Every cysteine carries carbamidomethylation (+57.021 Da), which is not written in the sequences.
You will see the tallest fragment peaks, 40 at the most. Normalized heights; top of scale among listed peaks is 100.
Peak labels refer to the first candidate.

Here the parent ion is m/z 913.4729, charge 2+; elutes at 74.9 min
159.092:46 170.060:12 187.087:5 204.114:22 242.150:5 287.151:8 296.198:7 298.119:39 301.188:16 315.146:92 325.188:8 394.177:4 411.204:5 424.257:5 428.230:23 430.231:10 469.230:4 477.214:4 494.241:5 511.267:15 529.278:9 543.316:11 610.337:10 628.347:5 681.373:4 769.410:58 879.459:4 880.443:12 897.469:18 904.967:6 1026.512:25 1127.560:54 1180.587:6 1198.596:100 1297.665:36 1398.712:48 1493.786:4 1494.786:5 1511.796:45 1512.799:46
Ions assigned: 301.19: y3 +GPK | 430.23: y4 +E | 543.32: y5 +L | 769.41: y7 +PE | 897.47: y8 +Q | 1026.51: y9 +E | 1127.56: y10 +T | 1198.60: y11 +A | 1297.67: y12 +V | 1398.71: y13 +T | 1511.80: y14 +L | 315.15: b2 +WQ | 428.23: b3 +L | 529.28: b4 +T | 628.35: b5 +V | 879.46: y8-H2O | 880.44: y8-NH3 | 1180.59: y11-H2O | 1493.79: y14-H2O | 298.12: b2-NH3 | 411.20: b3-NH3 | 511.27: b4-H2O | 610.34: b5-H2O | 681.37: b6-H2O | 287.15: a2 | 904.97: prec-NH3++ | 242.15: internal QL | 469.23: internal PELE | 159.09: imm W | 1494.79: y14-H2O isotope | 1512.80: y14 isotope
Matches:
1. WQLTVATEQPELEGPK: high
Modifications: none
Chemical formula: C82H128N20O27
Calculated mass: 1824.9258 Da
Mass error: +3.0 ppm
Explained intensity: 92%
Neutral mass: 1824.931 Da
Residues the ladder does not order: W1-Q2, P10-E11, G14-K16

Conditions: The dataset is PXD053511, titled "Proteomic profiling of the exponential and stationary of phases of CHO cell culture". Species: Cricetulus griseus. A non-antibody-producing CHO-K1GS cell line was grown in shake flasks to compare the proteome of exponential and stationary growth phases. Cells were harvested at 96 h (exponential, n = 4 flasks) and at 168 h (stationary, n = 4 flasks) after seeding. Recorded for this sample: strain: CHO-K1GS (non-antibody producing); material: cell pellet; medium: CD FortiCHO with 4 mM L-glutamine; treatment: cycloheximide before harvest; dose: 100 µg/ml for 5 min; time: 96 h (exponential phase). The proteins were cleaved with trypsin. The spectra come from Orbitrap Eclipse, and fragmentation was by HCD.